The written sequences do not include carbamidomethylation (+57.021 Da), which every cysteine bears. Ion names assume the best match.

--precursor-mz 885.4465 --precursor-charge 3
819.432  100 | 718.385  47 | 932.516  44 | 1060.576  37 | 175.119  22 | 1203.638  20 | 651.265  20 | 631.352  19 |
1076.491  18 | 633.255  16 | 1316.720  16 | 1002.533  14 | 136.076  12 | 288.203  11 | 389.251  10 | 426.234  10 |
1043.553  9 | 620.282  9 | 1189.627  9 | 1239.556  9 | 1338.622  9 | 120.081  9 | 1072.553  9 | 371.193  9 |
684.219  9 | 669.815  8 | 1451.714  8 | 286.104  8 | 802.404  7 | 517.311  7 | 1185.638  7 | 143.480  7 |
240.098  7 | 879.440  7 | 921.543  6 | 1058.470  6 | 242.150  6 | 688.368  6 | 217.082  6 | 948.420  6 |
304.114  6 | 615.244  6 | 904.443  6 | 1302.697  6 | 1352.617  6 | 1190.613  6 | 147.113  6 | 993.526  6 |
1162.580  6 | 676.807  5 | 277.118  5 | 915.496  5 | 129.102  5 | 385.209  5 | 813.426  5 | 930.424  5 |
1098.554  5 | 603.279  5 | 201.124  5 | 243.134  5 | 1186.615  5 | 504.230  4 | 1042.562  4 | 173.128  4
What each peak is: 175.119 -> y1 +R; 288.203 -> y2 +L; 389.251 -> y3 +T; 517.311 -> y4 +Q; 631.352 -> y5 +N; 718.385 -> y6 +S; 819.432 -> y7 +T; 932.516 -> y8 +L; 1060.576 -> y9 +Q; 1203.638 -> y10 +E[Methyl]; 1316.720 -> y11 +L; 1002.533 -> y17 2+; 813.426 -> y21 3+; 217.082 -> b2 +TD; 304.114 -> b3 +S; 504.230 -> b5 +LS; 651.265 -> b6 +M[Oxidation]; 1076.491 -> b10; 1239.556 -> b11 +Y; 1338.622 -> b12 +V; 1451.714 -> b13 +L; 802.404 -> y7-NH3; 915.496 -> y8-NH3; 1042.562 -> y9-H2O; 1043.553 -> y9-NH3; 1186.615 -> y10-NH3; 286.104 -> b3-H2O; 633.255 -> b6-H2O; 930.424 -> b9-H2O; 879.440 -> parent-H2O 3+; 173.128 -> int(SL-CO); 201.124 -> int(SL); 242.150 -> int(IQ); 385.209 -> int(LE[Methyl]Q); 426.234 -> int(PSIQ); 688.368 -> int(PSIQYV); 136.076 -> Y immonium
Peptide candidates:
1. TDSLSM[Oxidation]PSIQYVLE[Methyl]QLTSNQTLR	0.90
PTMs: oxidation on M6 and methylation on E14
Share of listed intensity explained: 76%
Backbone bonds with an ion: 17 of 22
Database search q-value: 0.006
From protein: Condensin complex subunit dpy-26 (dpy-26, G5EGE9)
Protein positions: 1018-1040
Species: Caenorhabditis elegans
Order not shown by the fragments: T1-D2, L4-S5, P7-Q10

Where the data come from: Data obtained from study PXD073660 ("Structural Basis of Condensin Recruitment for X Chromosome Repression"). Source organism: Caenorhabditis elegans. Sample conditions: treatment: BS3 cross-linking; dose: 0.5 mM BS3; extract: in-gel trypsin digest of cross-linked bands. Enzyme used for proteolysis: trypsin. Mass spectrometer used: Orbitrap Ascend.